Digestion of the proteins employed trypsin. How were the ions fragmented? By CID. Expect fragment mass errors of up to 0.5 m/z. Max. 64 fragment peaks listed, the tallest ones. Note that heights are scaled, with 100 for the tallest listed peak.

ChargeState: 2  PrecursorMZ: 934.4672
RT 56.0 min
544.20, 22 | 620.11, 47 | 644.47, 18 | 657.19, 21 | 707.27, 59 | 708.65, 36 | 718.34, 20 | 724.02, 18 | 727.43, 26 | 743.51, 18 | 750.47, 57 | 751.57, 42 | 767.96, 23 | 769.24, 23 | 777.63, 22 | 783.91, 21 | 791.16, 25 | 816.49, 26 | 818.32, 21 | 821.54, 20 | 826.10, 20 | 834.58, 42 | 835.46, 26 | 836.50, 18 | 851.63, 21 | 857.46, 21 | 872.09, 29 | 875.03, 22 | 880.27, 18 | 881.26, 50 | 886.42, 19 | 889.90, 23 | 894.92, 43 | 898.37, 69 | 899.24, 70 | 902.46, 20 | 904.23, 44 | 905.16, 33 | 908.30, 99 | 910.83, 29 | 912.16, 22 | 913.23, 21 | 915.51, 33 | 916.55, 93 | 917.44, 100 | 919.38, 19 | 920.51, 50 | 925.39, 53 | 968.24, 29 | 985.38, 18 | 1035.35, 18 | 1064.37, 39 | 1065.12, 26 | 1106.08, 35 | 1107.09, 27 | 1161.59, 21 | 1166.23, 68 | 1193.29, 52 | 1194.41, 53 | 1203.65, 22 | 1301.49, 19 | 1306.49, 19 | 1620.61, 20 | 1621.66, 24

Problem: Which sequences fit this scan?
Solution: SLTIFIEDNQSGSEVTK (confidence 99%)

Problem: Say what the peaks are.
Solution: 620.11 -> y6, 707.27 -> y7, 1064.37 -> y10, 1193.29 -> y11, 1306.49 -> y12, 727.43 -> y13^2, 783.91 -> y14^2, 834.58 -> y15^2, 919.38 -> b8, 1161.59 -> b10, 1620.61 -> b15, 818.32 -> y8-NH3, 544.20 -> b5-H2O, 657.19 -> b6-H2O, 925.39 -> prec-H2O^2, 1621.66 -> b15+i

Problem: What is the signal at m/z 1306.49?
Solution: m/z 1306.49 = y12; the last 12 residues (IEDNQSGSEVTK), charge 1+.

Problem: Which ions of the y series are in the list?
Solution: y6, y7, y10, y11, y12, y13, y14 and y15.

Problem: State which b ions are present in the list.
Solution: b8, b10 and b15.